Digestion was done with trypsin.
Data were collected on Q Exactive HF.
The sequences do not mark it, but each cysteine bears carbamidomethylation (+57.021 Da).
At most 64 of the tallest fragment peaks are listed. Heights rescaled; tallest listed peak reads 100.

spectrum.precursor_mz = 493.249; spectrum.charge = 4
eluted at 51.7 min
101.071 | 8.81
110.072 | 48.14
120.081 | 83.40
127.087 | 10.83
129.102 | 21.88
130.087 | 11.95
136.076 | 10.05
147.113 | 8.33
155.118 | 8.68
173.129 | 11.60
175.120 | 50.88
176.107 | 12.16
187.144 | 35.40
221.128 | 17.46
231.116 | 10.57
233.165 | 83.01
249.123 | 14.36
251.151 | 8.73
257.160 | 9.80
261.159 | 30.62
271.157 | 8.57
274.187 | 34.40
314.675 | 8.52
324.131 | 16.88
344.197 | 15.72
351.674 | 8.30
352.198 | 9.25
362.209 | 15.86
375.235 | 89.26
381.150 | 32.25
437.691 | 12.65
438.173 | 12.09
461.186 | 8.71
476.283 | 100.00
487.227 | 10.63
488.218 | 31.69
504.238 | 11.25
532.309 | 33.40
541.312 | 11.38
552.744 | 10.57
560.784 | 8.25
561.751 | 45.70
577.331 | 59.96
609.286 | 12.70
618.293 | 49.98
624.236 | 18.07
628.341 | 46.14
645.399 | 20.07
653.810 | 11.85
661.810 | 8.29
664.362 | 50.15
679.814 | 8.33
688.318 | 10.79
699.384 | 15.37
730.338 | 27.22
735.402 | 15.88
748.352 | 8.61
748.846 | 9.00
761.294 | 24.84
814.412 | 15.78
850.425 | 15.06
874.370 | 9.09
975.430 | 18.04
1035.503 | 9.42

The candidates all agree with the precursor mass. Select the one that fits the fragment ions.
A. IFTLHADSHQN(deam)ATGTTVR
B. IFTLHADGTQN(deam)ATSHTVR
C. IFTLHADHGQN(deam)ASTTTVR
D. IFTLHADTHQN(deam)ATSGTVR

Select C (IFTLHADHGQN(deam)ASTTTVR).

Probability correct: 99%
Explained peaks: 175.12 = y1, 274.19 = y2, 375.24 = y3, 476.28 = y4, 577.33 = y5, 664.36 = y6, 735.40 = y7, 850.43 = y8, 1035.50 = y10, 679.81 = y13 2+, 748.35 = y14 2+, 261.16 = b2, 362.21 = b3, 560.78 = b10 2+, 618.29 = b11 2+, 653.81 = b12 2+, 257.16 = y2-NH3, 344.20 = b3-H2O, 609.29 = b11-H2O 2+, 688.32 = b13-H2O 2+, 233.17 = a2, 221.13 = int FT-CO, 249.12 = int FT, 251.15 = int LH, 324.13 = int HAD, 352.20 = int TLH, 381.15 = int ADHG, 438.17 = int DHGQ, 461.19 = int HADH, 101.07 = imm. Q, 110.07 = imm. H, 120.08 = imm. F